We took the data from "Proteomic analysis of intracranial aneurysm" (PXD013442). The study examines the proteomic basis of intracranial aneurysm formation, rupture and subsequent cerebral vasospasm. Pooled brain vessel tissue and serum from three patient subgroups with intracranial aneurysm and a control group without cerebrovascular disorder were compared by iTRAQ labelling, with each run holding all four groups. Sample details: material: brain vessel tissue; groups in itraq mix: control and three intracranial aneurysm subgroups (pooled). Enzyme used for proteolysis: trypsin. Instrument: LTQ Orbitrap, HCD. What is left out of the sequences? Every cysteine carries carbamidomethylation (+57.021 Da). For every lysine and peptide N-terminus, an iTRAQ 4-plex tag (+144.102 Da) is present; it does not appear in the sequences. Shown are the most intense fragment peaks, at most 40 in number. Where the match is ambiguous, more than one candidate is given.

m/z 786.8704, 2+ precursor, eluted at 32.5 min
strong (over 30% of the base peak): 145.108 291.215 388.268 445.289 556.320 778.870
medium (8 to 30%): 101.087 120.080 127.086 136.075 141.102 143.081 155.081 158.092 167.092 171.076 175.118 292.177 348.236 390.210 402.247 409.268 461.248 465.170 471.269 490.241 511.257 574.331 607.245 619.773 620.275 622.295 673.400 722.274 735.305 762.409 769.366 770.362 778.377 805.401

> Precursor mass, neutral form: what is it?
1571.726 Da. Working: subtract the proton mass 1.00728 from the m/z, then multiply by 2.

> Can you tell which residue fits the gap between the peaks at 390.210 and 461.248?
Observed difference: 71.038. Matching residue: alanine (A). Residue mass: 71.037.

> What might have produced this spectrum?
{"FESNFNTQATNR": "90%"}

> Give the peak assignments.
{"120.080": "imm. F", "145.108": "whole tag", "158.092": "y1-NH3", "175.118": "y1", "292.177": "b1", "390.210": "y3", "461.248": "y4", "490.241": "b3-H2O", "622.295": "b4", "769.366": "b5", "778.377": "prec-NH3++"}